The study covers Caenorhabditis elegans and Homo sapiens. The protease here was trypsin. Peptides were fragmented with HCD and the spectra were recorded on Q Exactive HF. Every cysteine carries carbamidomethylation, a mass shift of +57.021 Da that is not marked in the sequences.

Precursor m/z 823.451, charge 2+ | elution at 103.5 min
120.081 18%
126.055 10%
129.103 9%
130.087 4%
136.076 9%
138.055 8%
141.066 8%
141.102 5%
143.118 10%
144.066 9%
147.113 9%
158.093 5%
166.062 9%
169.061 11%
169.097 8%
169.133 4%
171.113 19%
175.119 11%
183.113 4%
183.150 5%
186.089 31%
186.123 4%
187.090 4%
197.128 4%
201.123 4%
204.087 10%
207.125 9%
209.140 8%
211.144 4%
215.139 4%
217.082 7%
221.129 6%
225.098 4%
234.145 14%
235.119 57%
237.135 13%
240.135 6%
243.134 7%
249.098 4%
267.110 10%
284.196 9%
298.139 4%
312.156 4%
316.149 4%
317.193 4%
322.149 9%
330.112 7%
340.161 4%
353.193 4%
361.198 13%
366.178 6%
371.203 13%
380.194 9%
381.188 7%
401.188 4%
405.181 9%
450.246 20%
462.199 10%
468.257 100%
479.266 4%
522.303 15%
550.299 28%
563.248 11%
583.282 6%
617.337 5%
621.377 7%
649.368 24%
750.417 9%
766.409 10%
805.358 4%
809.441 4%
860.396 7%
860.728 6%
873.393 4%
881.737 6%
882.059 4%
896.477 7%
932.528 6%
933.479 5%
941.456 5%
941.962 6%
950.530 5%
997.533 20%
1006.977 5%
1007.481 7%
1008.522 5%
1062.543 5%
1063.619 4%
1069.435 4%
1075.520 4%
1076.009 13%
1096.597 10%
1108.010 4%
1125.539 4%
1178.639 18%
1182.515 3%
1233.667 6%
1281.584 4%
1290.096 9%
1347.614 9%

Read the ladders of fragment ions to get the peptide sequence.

A neutral mass of 1644.887 Da follows from the precursor at m/z 823.451 with charge 2+.

For the y series, read from the C-terminus and start from water plus a proton (19.018):
y1 147.113: +128.095 = K
y2 234.145: +87.032 = S
y3 371.203: +137.058 = H
y4 468.257: +97.054 = P
y5 583.282: +115.025 = D
y7 809.441: +226.159 = tentatively L/I + L/I
y8 896.477: +87.036 = S
y9 997.533: +101.056 = T
y10 1096.597: +99.064 = V
y11 1233.667: +137.070 = H
Step from the last y ion to MH+: 412.23 = an open gap

b series, N-terminal residue first, counted from a proton (1.007):
b2 171.113: +170.106 = maybe A + V, or G + L/I; order not shown
b3 284.196: +113.083 = L/I
b5 550.299: +266.103 = maybe E + H; order not shown
b6 649.368: +99.069 = V
b7 750.417: +101.049 = T
b9 950.530: +200.113 = maybe L/I + S, or T + V; order not shown
b10 1063.619: +113.089 = L/I
b11 1178.639: +115.020 = D

From b 284.196, y 1233.667 and the neutral mass: 129.04 = E
From b 950.530, y 809.441 and the neutral mass: 113.07 = L/I

These singly charged ions give only part of the sequence: [gap 170.106]LEHVTSLLDPHSK. Each L may be isoleucine.

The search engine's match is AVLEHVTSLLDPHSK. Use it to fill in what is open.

170.106 Da is AV, whose residues add up to 170.106.
The peptide's calculated mass is 1644.884 Da.

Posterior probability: 0.99
Fragment assignments: y1 147.113, y2 234.145, y3 371.203, y4 468.257, y5 583.282, y7 809.441, y8 896.477, y9 997.533, y10 1096.597, y11 1233.667, y11 2+ 617.337, b2 171.113, b3 284.196, b5 550.299, b6 649.368, b7 750.417, b9 950.530, b10 1063.619, b11 1178.639, y1-H2O 129.103, y1-NH3 130.087, y3-H2O 353.193, y4-H2O 450.246, b9-H2O 932.528, a2 143.118, a5 522.303, a6 621.377, internal PHS 322.149, internal EHV 366.178, internal LEH 380.194